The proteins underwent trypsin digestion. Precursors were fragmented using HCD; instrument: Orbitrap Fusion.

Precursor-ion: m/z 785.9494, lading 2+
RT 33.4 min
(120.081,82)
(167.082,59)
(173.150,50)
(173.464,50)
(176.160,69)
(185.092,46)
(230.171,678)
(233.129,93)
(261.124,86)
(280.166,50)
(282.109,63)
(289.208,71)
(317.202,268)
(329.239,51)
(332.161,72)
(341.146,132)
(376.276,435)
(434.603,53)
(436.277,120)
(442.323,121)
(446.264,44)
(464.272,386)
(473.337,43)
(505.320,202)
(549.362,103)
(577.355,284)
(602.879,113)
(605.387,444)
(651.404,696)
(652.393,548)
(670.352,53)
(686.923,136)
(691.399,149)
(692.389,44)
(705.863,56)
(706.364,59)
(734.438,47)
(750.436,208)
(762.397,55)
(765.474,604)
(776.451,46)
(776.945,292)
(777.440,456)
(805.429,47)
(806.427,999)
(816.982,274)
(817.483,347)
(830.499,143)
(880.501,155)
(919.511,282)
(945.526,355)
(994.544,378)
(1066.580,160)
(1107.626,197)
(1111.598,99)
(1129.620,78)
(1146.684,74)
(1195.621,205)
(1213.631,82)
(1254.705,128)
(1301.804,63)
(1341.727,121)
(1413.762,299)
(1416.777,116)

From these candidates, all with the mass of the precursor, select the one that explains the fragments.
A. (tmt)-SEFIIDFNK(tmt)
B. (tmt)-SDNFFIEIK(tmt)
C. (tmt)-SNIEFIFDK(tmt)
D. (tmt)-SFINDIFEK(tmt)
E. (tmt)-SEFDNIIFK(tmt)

The answer is D.

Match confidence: 99%
Assignments: 120.08 immonium F; 230.17 whole tag; 289.21 a1; 317.20 b1; 376.28 y1; 436.28 a2; 446.26 b2-H2O; 464.27 b2; 505.32 y2; 549.36 a3; 577.36 b3; 652.39 y3; 691.40 b4; 765.47 y4; 776.95 p-H2O(2+); 777.44 p-NH3(2+); 806.43 b5; 880.50 y5; 919.51 b6; 994.54 y6; 1066.58 b7; 1107.63 y7; 1195.62 b8; 1254.71 y8